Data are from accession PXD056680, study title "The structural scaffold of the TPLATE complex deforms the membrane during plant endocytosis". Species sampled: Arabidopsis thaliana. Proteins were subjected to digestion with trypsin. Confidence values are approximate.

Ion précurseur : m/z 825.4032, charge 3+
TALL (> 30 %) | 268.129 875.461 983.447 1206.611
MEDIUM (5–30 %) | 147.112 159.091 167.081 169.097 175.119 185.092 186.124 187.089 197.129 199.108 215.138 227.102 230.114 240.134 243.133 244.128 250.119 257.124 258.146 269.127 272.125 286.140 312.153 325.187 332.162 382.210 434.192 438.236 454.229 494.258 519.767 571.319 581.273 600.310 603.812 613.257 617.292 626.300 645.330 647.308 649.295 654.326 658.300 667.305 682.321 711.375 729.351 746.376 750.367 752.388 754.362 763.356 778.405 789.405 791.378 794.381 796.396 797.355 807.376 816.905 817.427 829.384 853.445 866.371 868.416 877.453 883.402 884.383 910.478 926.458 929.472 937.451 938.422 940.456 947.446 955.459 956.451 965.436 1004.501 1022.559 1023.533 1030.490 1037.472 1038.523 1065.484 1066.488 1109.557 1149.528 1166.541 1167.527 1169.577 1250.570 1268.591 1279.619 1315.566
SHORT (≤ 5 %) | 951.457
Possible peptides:
  K(+57.02)SFFDDSVPSTPAYPGNLFAEK	low, 60%
  (+57.02)-KSFFDDSVPSTPAYPGNLFAEK	very low, 20%
  KSFFD(+57.02)DSVPSTPAYPGNLFAEK	very low, 5%
Localization is not certain.
Measured neutral mass: 2473.188 Da
Annotation under the best match:
147.112	y1
494.258	y4
778.405	y7
875.461	y8
438.236	y8²⁺
1038.523	y9
519.767	y9²⁺
1109.557	y10
1206.611	y11
603.812	y11²⁺
654.326	y12²⁺
746.376	y14²⁺
682.321	b5
797.355	b6
884.383	b7
983.447	b8
1167.527	b10
1268.591	b11
258.146	y2-H2O
645.330	y12-H2O²⁺
866.371	b7-H2O
965.436	b8-H2O
1149.528	b10-H2O
1250.570	b11-H2O
791.378	b14-H2O²⁺
868.416	b16-H2O²⁺
167.081	internal-PS-H2O
169.097	internal-PA
185.092	internal-PS
197.129	internal-VP
199.108	internal-TP
268.129	internal-PST-H2O
286.140	internal-PST
332.162	internal-PAY
382.210	internal-PGNL
454.229	internal-PSTPA
600.310	internal-PGNLFA
617.292	internal-PSTPAY